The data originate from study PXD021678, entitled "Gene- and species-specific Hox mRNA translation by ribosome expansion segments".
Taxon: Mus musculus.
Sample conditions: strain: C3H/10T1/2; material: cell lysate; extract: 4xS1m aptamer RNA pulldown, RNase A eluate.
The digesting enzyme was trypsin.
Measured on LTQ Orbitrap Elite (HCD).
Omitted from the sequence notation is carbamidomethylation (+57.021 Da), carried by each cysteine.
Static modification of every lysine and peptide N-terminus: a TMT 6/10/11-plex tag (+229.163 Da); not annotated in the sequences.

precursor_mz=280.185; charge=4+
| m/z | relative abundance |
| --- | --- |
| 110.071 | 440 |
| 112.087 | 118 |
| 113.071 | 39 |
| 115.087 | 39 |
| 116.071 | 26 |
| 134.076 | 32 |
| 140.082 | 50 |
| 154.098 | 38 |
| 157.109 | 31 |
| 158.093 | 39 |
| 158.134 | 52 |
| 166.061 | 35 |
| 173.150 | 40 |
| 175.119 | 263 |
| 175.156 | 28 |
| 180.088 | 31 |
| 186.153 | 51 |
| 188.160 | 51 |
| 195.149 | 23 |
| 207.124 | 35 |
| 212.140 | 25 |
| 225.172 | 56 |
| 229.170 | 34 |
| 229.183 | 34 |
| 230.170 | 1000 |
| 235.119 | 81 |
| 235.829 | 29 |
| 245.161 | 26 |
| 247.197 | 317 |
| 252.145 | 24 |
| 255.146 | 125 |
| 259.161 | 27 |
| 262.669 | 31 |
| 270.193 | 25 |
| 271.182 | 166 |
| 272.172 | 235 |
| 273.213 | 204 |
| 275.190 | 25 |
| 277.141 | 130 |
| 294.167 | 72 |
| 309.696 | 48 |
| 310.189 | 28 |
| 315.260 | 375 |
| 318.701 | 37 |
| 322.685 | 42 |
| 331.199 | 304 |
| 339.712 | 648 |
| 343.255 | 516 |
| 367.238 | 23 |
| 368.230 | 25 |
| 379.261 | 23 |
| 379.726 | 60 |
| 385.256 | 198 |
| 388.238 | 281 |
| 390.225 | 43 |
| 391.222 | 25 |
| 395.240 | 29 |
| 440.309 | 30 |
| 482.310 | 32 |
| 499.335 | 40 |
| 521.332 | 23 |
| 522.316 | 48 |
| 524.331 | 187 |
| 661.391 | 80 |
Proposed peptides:
1) LPHRLPR (0.99)
Mods: only the fixed ones
Chemical formula: C48[13C]4H89N16[15N]O10
Explained intensity: 75%
Bonds covered: 6 of 6
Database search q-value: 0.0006
Measured neutral mass: 1116.711 Da
Interpreted peaks:
110.071,imm. H
112.087,imm. R-NH3
157.109,y1-H2O
158.093,y1-NH3
175.119,y1
207.124,int PH-CO
230.170,whole tag
235.119,int PH
245.161,b4³⁺
255.146,y2-NH3
259.161,y6³⁺
262.669,y4-NH3²⁺
270.193,int RL
271.182,y4²⁺
272.172,y2
294.167,int HR
315.260,a1
331.199,y5-NH3²⁺
339.712,y5²⁺
343.255,b1
367.238,b4²⁺
368.230,y3-NH3
379.726,y6-NH3²⁺
385.256,y3
388.238,y6²⁺
391.222,int PHR
440.309,b2
524.331,y4-NH3
661.391,y5-NH3